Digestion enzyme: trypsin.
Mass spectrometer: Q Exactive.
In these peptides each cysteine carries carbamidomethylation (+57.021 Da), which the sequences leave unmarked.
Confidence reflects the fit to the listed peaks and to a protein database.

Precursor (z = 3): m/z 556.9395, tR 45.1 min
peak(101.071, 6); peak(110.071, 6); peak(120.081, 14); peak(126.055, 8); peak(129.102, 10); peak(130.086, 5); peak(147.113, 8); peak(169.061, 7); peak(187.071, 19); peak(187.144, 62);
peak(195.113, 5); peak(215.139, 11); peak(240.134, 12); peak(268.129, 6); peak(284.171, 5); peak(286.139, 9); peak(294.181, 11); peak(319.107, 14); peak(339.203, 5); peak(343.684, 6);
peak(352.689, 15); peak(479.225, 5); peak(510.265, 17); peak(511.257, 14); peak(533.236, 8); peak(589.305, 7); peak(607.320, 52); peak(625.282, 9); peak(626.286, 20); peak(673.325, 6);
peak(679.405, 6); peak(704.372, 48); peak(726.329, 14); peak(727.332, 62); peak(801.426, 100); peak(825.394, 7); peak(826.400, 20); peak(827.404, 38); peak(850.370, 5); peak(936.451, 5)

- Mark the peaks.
  147.11 (y1+ +K) | 284.17 (y2+ +H) | 510.27 (y4+ +PE) | 607.32 (y5+ +P) | 704.37 (y6+ +P) | 352.69 (y6++) | 801.43 (y7+ +P) | 215.14 (b2+ +TI) | 533.24 (b5+ +GNM[+15.9949]) | 129.10 (y1-H2O+) | 130.09 (y1-NH3+) | 589.31 (y5-H2O+) | 343.68 (y6-H2O++) | 850.37 (b8-H2O+) | 187.14 (a2+) | 195.11 (internal PP) | 319.11 (internal GNM[+15.9949]) | 110.07 (immonium H) | 120.08 (immonium F)

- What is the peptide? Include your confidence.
  1. TIGNM[+15.9949]FSTPPPPEHK (0.99)
Likely also present: EGVVTDSEFK [z=2] - 187.07 (b2+) | 286.14 (b3+) | 294.18 (y2+) | 625.28 (y5+) | 726.33 (y6+) | 825.39 (y7+)